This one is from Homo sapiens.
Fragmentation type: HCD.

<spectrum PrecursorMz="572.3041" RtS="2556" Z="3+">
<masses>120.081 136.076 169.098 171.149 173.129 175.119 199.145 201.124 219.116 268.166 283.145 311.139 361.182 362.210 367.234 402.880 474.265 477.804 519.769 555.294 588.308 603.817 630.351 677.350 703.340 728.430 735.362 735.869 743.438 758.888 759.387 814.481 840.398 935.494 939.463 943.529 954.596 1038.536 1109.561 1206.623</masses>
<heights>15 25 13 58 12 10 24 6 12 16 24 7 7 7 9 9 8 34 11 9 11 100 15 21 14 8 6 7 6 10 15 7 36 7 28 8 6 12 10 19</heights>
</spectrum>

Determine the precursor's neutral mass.
M = (m/z − 1.00728) × 3 = 1713.890 Da.

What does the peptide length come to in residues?
Residue count: 15.

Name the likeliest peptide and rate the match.
VVYFPAVVHDNLGER
ID confidence: confident, 99%

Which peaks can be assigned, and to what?
* 175.119 = y(1)
* 361.182 = y(3)
* 474.265 = y(4)
* 588.308 = y(5)
* 703.340 = y(6)
* 840.398 = y(7)
* 939.463 = y(8)
* 1038.536 = y(9)
* 519.769 = y(9)^2
* 1109.561 = y(10)
* 555.294 = y(10)^2
* 1206.623 = y(11)
* 603.817 = y(11)^2
* 677.350 = y(12)^2
* 758.888 = y(13)^2
* 199.145 = b(2)
* 362.210 = b(3)
* 171.149 = a(2)
* 169.098 = int(PA)
* 268.166 = int(PAV)
* 283.145 = int(YF-28)
* 311.139 = int(YF)
* 367.234 = int(PAVV)
* 120.081 = imm(F)
* 136.076 = imm(Y)
* 759.387 = y(13)^2 isotope

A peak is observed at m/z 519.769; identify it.
The peak at m/z 519.769 comes from y(9)^2, that is, the last 9 residues (VVHDNLGER), charge 2+.

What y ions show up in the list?
y1, y3, y4, y5, y6, y7, y8, y9, y10, y11, y12 and y13.